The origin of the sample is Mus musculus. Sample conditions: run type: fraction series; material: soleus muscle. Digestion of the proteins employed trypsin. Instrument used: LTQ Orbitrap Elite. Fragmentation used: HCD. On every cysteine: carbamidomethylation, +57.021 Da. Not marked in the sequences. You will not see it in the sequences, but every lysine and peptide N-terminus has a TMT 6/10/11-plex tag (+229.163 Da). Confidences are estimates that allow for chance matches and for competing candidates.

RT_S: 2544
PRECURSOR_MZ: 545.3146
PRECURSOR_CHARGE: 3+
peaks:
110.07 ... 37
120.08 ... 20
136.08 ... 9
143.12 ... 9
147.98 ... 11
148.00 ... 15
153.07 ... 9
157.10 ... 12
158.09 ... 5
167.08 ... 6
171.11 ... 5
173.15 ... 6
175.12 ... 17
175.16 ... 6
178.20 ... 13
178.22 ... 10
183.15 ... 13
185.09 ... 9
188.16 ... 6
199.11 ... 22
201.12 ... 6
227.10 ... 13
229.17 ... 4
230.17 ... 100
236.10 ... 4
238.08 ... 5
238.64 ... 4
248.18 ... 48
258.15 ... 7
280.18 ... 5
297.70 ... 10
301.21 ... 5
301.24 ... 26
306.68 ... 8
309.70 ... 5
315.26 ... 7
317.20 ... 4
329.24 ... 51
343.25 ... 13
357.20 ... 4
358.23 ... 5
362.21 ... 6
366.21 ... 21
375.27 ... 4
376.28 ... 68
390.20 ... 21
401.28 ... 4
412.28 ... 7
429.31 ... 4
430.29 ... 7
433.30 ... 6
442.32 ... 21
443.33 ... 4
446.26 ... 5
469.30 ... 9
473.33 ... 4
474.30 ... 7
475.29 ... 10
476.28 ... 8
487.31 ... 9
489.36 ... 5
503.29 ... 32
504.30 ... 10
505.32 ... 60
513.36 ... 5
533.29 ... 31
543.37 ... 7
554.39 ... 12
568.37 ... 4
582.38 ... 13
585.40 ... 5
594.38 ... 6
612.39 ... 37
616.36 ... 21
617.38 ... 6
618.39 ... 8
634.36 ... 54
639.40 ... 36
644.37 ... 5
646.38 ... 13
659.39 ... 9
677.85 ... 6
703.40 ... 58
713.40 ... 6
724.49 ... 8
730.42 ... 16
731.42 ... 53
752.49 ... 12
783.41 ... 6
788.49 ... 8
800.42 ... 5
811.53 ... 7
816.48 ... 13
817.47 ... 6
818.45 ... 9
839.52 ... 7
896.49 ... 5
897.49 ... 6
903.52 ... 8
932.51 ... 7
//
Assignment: VM[Oxidation]GLGLSPEEK
Certainty: confident
Modified residues: oxidation on M2; Calculated mass: 1632.9162 Da; Error: +3.5 ppm; Explained intensity: 48%; Backbone bonds with an ion: 10 of 10; Taxon: Mus musculus; Residues whose order the peaks leave open: none
Fragment ions: whole tag 230.17; y1 376.28; y2 505.32; b5 703.40; y3 634.36; y4 731.42; b1 329.24; b5-CH4SO 639.40; b3 533.29; a1 301.24; y4²⁺ 366.21; b6 816.48; b4 646.38; b4-CH4SO 582.38; b6-CH4SO 752.49; b3-CH4SO 469.30; y2-H2O 487.31; y5 818.45; a6 788.49; b7 903.52; b2 476.28; b7-CH4SO 839.52; b2-CH4SO 412.28; int. GLS 258.15; y4-H2O 713.40; y4-H2O²⁺ 357.20